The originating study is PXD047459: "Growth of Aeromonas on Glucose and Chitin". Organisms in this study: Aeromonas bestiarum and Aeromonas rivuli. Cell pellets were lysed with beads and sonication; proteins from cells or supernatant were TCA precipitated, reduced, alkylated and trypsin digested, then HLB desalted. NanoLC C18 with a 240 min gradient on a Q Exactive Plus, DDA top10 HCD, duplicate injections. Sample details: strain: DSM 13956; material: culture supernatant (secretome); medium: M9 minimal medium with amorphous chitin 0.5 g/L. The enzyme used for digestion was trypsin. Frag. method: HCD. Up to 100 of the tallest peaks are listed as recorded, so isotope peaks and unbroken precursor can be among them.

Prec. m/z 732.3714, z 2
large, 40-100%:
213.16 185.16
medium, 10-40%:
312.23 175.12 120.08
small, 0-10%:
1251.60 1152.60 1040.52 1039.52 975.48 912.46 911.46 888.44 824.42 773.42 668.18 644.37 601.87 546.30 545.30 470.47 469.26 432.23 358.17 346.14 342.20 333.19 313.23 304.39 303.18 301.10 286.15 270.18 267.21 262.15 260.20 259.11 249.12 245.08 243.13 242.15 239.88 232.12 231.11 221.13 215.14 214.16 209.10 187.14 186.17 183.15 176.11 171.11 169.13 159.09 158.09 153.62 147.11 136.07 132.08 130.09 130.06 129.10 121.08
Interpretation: VIEFSDEVIEQR
Match probability: 99%
Other contenders: none
Molecular formula: C64H102N16O23; Theoretical neutral mass: 1462.7304 Da; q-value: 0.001; Observed mass: 1462.728 Da
Peaks accounted for: 185.16 -> a(2), 213.16 -> b(2), 120.08 -> imm. F, 175.12 -> y(1), 303.18 -> y(2), 214.16 -> b(2) isotope, 215.14 -> internal IE-CO, 186.17 -> a(2) isotope, 243.13 -> internal IE, 1251.60 -> y(10), 644.37 -> y(5), 432.23 -> y(3), 545.30 -> y(4), 975.48 -> y(8), 888.44 -> y(7), 773.42 -> y(6), 245.08 -> internal DE, 342.20 -> b(3), 121.08 -> imm. F isotope, 158.09 -> y(1)-NH3, 546.30 -> y(4) isotope, 286.15 -> y(2)-NH3